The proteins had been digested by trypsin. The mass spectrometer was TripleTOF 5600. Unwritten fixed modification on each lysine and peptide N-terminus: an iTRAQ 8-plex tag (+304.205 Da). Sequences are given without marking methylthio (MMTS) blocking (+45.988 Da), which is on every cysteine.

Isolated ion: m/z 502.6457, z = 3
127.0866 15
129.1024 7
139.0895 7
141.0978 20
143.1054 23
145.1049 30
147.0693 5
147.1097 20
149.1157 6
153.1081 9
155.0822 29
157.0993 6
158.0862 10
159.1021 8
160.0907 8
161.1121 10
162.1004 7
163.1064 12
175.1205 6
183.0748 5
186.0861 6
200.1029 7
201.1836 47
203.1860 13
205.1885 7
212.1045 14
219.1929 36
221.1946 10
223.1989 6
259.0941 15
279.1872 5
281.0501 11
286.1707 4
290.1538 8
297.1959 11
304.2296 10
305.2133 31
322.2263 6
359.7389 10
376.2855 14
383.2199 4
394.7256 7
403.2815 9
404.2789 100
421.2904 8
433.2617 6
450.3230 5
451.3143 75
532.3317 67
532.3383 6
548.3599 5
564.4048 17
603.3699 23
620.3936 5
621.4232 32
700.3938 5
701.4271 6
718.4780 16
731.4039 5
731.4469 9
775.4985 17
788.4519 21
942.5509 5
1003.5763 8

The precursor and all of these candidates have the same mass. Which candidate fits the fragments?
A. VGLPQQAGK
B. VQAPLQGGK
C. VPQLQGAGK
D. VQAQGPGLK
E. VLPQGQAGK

D, sequence VQAQGPGLK. How many b and y ions does each candidate match? 2 for A, 4 for B, 2 for C, 11 for D and 2 for E.

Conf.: 99%
Peak labels: 212.1045 (GPG internal), 305.2133 (cleaved tag), 359.7389 (y4++), 376.2855 (a1), 404.2789 (b1), 451.3143 (y1), 532.3383 (b2), 564.4048 (y2), 603.3699 (b3), 621.4232 (y3), 718.4780 (y4), 731.4469 (b4), 775.4985 (y5), 788.4519 (b5)